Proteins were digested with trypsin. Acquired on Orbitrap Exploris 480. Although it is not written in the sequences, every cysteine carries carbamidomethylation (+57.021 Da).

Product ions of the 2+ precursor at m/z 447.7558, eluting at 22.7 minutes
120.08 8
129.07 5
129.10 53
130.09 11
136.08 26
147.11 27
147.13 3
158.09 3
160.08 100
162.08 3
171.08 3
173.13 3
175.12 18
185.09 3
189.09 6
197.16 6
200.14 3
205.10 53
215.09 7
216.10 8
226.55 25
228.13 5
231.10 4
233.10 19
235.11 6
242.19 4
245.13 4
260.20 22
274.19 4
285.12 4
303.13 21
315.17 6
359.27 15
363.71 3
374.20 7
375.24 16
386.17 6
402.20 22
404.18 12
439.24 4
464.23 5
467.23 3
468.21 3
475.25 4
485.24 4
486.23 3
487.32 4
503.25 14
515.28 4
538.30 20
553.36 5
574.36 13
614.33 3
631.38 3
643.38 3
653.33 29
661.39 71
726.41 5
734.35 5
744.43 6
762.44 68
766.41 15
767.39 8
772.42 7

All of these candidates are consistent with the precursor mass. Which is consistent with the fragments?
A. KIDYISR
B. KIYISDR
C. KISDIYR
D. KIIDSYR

A = KIDYISR. Number of matched b and y ions: 6 for A, 4 for B, 4 for C and 4 for D.

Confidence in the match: 99%
Explained peaks: imm. Y at 136.08 | y1-NH3 at 158.09 | y1 at 175.12 | b2 at 242.19 | y2-NH3 at 245.13 | y3 at 375.24 | parent-NH3^2 at 439.24 | b4-NH3 at 503.25 | y4 at 538.30 | y5 at 653.33 | y6 at 766.41
Likely interfering peptide: MTSSQVLK, 2+, precursor 447.24. Ions: y1 at 147.11 | b2 at 233.10 | y2 at 260.20 | y3 at 359.27 | y5 at 574.36 | y6 at 661.39 | y7 at 762.44